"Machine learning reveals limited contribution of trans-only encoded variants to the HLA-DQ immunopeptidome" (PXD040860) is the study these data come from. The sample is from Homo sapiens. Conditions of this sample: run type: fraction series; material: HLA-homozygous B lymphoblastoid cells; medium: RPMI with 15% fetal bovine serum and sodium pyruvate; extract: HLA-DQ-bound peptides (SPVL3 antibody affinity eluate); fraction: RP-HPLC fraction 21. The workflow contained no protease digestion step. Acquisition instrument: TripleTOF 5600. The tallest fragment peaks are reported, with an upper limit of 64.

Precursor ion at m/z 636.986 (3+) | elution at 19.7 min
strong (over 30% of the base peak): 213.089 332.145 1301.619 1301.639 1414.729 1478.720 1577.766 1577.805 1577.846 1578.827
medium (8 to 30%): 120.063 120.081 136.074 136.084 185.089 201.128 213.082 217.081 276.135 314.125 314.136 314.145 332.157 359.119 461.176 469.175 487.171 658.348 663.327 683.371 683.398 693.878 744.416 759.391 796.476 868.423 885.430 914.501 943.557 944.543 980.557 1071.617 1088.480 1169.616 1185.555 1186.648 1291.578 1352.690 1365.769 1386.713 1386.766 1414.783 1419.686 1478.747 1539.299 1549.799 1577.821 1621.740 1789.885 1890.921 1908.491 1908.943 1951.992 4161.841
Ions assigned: 332.15 = y3+; 683.37 = b6+; 796.48 = b7+; 1301.64 = b11+; 1414.73 = b12+; 1577.81 = b13+; 1789.89 = b15+; 217.08 = y2-H2O+; 314.14 = y3-H2O+; 1169.62 = b10-NH3+; 1549.80 = a13+; 1908.94 = prec+; 359.12 = internal QDD; 120.08 = immonium F; 136.07 = immonium Y
Top candidate: VPRKSDLFQDDLYPDT (confidence 0.90)
Calculated mass: 1907.9265 Da
Intensity explained: 35%
Cleavages seen: 6 of 15
Residues whose order the peaks leave open: V1-D6, F8-D11, P14-D15